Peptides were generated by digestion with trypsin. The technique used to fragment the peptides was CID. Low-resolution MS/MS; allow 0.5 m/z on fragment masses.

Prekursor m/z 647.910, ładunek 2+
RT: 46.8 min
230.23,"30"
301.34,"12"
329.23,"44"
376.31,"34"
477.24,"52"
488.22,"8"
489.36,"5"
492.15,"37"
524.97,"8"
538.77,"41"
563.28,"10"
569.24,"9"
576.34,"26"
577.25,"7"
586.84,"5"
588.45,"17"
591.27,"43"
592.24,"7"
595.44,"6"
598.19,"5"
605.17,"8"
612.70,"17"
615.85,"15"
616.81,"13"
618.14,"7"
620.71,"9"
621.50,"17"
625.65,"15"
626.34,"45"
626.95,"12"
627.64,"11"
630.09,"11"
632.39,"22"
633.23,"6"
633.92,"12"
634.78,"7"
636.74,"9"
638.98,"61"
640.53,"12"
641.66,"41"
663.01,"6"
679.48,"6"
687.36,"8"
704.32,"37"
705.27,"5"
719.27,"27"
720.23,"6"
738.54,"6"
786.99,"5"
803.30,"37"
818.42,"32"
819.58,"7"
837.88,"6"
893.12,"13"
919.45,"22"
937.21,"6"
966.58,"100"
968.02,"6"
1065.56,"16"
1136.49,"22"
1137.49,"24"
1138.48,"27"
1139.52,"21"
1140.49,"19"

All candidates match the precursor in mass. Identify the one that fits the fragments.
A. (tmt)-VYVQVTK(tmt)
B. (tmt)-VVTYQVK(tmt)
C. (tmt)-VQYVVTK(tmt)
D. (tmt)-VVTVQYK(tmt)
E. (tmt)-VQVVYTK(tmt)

A, that is, (tmt)-VYVQVTK(tmt). In terms of matched b and y ions, the counts are 12 for A, 4 for B, 9 for C, 4 for D and 7 for E.

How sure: near certain, 99%
Identified fragments:
966.58	y_6
638.98	precursor-H2O++
477.24	y_2
329.23	b_1
591.27	b_3
492.15	b_2
704.32	y_4
803.30	y_5
376.31	y_1
818.42	b_5
719.27	b_4
576.34	y_3
919.45	b_6
301.34	a_1
563.28	a_3
687.36	y_4-NH3
592.24	b_3 M+1
819.58	b_5 M+1
577.25	y_3 M+1
720.23	b_4 M+1
705.27	y_4 M+1